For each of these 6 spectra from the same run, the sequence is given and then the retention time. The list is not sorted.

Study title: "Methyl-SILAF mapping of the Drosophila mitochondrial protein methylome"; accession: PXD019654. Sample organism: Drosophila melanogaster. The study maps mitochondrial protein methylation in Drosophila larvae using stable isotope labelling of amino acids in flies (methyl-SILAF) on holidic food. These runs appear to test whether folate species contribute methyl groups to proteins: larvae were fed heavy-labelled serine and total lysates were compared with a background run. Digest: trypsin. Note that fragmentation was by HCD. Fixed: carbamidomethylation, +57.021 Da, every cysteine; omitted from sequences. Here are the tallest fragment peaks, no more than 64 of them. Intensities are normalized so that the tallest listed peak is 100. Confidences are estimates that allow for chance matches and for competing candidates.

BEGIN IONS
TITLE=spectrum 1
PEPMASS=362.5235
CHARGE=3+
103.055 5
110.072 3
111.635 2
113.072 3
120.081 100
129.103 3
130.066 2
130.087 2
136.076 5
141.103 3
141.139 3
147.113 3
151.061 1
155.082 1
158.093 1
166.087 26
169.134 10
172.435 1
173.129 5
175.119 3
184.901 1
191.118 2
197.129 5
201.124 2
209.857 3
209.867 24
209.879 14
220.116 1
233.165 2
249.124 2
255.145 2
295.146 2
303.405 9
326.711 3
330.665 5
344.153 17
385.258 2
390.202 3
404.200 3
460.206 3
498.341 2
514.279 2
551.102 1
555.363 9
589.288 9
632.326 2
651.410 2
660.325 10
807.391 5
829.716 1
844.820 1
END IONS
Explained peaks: 166.087 y1; 201.124 b2; 589.288 b5; 295.146 b5²⁺; 660.325 b6; 330.665 b6²⁺; 807.391 b7; 404.200 b7²⁺; 173.129 a2; 632.326 a6; 460.206 int(HNHA); 110.072 H immonium; 120.081 F immonium
Peptide call: SLHNHAFIF - fairly high
Elution time: 96.0 minutes

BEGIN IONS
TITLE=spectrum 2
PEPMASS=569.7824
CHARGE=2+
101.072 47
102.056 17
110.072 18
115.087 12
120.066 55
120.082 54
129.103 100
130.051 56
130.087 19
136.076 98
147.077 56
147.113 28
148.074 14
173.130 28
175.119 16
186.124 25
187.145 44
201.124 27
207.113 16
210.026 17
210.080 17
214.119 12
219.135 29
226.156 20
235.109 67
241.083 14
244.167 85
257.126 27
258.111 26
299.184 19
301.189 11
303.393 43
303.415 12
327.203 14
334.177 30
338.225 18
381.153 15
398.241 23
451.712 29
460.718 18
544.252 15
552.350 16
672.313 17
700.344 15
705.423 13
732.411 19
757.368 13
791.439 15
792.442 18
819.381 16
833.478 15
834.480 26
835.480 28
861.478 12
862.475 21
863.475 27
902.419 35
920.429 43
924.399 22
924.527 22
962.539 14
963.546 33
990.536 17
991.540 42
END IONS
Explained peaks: 120.066 y1; 219.135 y2; 544.252 b4; 672.313 b5; 819.381 b6; 920.429 b7; 460.718 b7²⁺; 102.056 y1-H2O; 201.124 y2-H2O; 902.419 b7-H2O; 451.712 b7-H2O²⁺; 381.153 int(DHQ); 101.072 Q immonium; 110.072 H immonium; 120.082 F immonium; 136.076 Y immonium
Peptide call: YKDHQFTVT - high
Elution time: 58.9 minutes

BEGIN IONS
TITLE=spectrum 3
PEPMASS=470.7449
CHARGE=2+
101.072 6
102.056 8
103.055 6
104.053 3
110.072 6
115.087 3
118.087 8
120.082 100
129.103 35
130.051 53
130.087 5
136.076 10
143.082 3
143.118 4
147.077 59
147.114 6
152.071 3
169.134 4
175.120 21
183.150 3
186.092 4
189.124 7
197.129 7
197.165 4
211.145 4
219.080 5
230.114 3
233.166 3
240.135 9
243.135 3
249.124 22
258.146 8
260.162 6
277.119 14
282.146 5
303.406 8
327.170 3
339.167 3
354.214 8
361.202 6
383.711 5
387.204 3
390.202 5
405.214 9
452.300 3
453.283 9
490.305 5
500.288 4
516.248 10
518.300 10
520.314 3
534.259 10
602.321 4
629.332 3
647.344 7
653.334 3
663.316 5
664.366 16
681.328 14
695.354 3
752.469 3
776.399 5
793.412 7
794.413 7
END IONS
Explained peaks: 147.077 y1; 260.162 y2; 664.366 y5; 793.412 y6; 277.119 b2; 405.214 b3; 534.259 b4; 681.328 b5; 794.413 b6; 130.051 y1-NH3; 243.135 y2-NH3; 390.202 y3-NH3; 647.344 y5-NH3; 387.204 b3-H2O; 516.248 b4-H2O; 663.316 b5-H2O; 776.399 b6-H2O; 249.124 a2; 653.334 a5; 240.135 int(EK-H2O); 258.146 int(EK); 518.300 int(KEFL); 101.072 Q immonium; 102.056 E immonium; 120.082 F immonium
Peptide call: FEKEFLQ - high
Elution time: 79.0 minutes

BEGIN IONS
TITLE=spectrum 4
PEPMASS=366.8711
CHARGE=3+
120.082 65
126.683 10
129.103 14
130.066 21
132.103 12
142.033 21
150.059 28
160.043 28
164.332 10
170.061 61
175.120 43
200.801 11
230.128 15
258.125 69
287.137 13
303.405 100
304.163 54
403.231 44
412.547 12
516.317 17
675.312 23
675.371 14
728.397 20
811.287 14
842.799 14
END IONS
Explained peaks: 175.120 y1; 304.163 y2; 403.231 y3; 516.317 y4; 728.397 y6; 258.125 b2; 287.137 y2-NH3; 230.128 a2
Peptide call: AWIPDLVER - high
Elution time: 114.9 minutes

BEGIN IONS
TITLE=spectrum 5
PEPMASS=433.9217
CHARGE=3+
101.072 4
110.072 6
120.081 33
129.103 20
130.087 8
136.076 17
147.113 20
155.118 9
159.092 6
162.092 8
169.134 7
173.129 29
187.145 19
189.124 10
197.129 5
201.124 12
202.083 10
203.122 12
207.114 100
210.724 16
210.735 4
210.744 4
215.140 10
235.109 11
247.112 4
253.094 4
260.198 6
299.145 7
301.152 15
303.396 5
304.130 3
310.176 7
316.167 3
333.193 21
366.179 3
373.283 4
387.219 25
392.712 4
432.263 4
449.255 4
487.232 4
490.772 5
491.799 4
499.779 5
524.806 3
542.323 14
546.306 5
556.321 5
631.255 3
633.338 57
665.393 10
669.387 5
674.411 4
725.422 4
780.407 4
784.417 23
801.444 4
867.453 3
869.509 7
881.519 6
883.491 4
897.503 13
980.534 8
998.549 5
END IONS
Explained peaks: 189.124 y2; 387.219 b3; 669.387 b6; 784.417 b7; 392.712 b7²⁺; 897.503 b8; 449.255 b8²⁺; 998.549 b9; 499.779 b9²⁺; 556.321 b10²⁺; 980.534 b9-H2O; 490.772 b9-H2O²⁺; 203.122 a2; 869.509 a8
Peptide call: VMRPGKDITLVA - high
Elution time: 81.6 minutes

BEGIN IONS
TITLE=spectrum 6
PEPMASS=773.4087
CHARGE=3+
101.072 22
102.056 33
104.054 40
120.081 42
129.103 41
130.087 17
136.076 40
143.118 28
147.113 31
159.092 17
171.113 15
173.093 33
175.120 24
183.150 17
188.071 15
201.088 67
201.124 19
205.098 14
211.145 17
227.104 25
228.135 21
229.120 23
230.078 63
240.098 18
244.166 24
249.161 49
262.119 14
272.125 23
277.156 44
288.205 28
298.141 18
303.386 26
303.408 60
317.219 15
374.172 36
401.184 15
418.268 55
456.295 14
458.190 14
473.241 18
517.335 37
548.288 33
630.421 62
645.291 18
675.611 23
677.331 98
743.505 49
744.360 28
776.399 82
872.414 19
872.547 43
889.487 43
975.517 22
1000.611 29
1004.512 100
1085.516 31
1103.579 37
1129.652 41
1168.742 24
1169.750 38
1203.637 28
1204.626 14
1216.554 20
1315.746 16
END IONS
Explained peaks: 147.113 y1; 317.219 y3; 418.268 y4; 517.335 y5; 630.421 y6; 743.505 y7; 872.547 y8; 1000.611 y9; 1129.652 y10; 1315.746 y12; 975.517 y17²⁺; 201.088 b2; 272.125 b3; 645.291 b6; 744.360 b7; 872.414 b8; 129.103 y1-H2O; 130.087 y1-NH3; 201.124 y4-NH3²⁺; 173.093 a2; 298.141 int(EAP); 374.172 int(PEF); 473.241 int(PEFV); 101.072 Q immonium; 102.056 E immonium; 104.054 M immonium; 120.081 F immonium
Peptide call: AEAPEFVQMSVEQEILVTGIK - high
Elution time: 138.8 minutes